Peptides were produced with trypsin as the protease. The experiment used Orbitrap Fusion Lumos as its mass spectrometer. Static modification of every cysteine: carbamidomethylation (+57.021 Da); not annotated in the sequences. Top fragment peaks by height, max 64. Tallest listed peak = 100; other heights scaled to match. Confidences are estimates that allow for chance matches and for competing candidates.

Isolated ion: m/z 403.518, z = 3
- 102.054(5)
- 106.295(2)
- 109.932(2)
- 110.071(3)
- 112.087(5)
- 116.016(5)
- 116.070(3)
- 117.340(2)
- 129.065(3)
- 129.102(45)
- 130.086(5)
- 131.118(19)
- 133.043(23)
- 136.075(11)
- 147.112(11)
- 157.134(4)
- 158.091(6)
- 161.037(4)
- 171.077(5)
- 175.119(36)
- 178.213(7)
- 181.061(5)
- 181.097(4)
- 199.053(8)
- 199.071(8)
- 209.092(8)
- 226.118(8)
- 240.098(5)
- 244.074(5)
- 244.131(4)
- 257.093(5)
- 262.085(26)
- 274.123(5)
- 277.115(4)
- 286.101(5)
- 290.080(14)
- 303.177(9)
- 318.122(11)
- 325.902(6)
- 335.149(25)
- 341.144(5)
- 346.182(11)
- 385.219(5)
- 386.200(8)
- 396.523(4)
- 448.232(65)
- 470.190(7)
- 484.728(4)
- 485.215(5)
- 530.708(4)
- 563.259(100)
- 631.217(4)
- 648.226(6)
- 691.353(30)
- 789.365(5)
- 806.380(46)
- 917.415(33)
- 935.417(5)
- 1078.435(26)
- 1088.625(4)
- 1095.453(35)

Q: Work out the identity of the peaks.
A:
175.119	y1 +R
335.149	y2 +C
448.232	y3 +L
563.259	y4 +D
691.353	y5 +K
346.182	y5++
806.380	y6 +D
935.417	y7 +E
1095.453	y8 +C
274.123	b2 +LC
158.091	y1-NH3
318.122	y2-NH3
917.415	y7-H2O
1078.435	y8-NH3
262.085	internal-CE-CO
290.080	internal-CE
102.054	E immonium
112.087	R-NH3 immonium
133.043	C(cam) immonium

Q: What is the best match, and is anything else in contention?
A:
* LCEDKDLCR [0.99]

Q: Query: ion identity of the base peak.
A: m/z 563.259 is due to y4, that is, the last 4 residues (DLCR), charge 1+.

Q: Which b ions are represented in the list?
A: b2.